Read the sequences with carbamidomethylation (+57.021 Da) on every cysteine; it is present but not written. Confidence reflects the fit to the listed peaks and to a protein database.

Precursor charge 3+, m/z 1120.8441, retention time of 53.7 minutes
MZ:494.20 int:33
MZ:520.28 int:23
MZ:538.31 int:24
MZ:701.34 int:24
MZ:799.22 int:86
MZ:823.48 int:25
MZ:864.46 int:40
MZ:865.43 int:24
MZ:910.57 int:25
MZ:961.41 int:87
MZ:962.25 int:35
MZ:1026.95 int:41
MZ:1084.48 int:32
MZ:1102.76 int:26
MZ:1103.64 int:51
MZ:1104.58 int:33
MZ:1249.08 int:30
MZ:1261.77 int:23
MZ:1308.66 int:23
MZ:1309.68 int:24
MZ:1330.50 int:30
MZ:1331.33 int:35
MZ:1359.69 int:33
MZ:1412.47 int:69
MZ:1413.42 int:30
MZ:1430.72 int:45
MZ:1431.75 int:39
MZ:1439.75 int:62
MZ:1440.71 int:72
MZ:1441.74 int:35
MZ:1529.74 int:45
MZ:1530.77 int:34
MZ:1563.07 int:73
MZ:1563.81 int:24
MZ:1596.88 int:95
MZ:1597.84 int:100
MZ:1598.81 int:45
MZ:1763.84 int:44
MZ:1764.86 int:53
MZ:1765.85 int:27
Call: VHDSVYYCVAN(deam)MPGAVPHTSTYSLTN(deam)STMR (30%)
Precursor neutral mass: 3359.510 Da
Interpreted peaks: y14 isotope at 1597.84, y14 at 1596.88, y18^2+ at 961.41, y14^2+ at 799.22, y28^2+ at 1563.07, b12 at 1440.71, y25^2+ at 1412.47, b16 at 1764.86, y19^2+ at 1026.95, b7 at 864.46, b12 isotope at 1441.74, y4 at 494.20, y20^2+ at 1084.48, y24^2+ at 1330.50, y23^2+ at 1249.08, b16 isotope at 1765.85, y7 at 823.48, y8 at 910.57, b5 at 538.31, b6 at 701.34, b11 at 1309.68, b7 isotope at 865.43, b5-H2O at 520.28, y11 at 1261.77

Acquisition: Species sampled: Cutibacterium granulosum DSM 20700. Peptides were produced with trypsin as the protease. Acquisition details: instrument Orbitrap Fusion Lumos, fragmentation CID. MS2 resolution: low (0.5 m/z tolerance).